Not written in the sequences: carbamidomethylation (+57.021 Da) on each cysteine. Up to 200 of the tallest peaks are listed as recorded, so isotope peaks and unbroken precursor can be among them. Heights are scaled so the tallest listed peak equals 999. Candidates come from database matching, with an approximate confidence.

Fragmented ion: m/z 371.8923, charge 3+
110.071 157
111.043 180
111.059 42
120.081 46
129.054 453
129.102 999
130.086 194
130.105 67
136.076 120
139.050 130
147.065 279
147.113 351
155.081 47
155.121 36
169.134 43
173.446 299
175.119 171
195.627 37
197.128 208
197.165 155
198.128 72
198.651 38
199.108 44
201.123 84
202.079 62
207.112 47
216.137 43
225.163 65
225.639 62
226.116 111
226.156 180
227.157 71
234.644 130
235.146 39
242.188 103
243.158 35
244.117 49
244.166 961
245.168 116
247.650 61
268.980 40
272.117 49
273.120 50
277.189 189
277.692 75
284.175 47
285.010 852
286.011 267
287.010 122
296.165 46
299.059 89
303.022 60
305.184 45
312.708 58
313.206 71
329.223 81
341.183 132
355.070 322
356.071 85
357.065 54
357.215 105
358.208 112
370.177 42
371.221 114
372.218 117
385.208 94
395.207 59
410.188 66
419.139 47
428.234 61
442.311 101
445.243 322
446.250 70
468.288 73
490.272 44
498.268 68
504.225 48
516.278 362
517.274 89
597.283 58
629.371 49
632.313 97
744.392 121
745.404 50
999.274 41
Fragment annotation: y1-H2O = 129.102, y1-NH3 = 130.086, y1-H2O 13C = 130.105, y1 = 147.113, b2-NH3 = 225.163, y2-H2O = 226.156, y2-H2O 13C = 227.157, b4-NH3^2 = 234.644, b4-NH3^2 13C = 235.146, b2 = 242.188, b4^2 = 243.158, y2 = 244.166, y2 13C = 245.168, int(ASN) = 273.120, y3-NH3 = 341.183, int(IKD) = 357.215, y3 = 358.208, y8-NH3^2 = 428.234, y4 = 445.243, y4 13C = 446.250, b4-NH3 = 468.288, y5-H2O = 498.268, y5 = 516.278, y6 = 629.371, y7 = 744.392
Peptide: KIKDIASNPK - 99%
Elemental formula: C49H88N14O15
Monoisotopic mass: 1112.6554 Da
Neutral mass: 1112.655 Da
Order not fixed by the main ion series: K1-I2

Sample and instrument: Organism: Fusobacterium nucleatum subsp. nucleatum ATCC 23726. Recorded for this sample: strain: ATCC 23726. Proteins were subjected to digestion with trypsin. Fragment spectra were generated by HCD and measured on Orbitrap Fusion.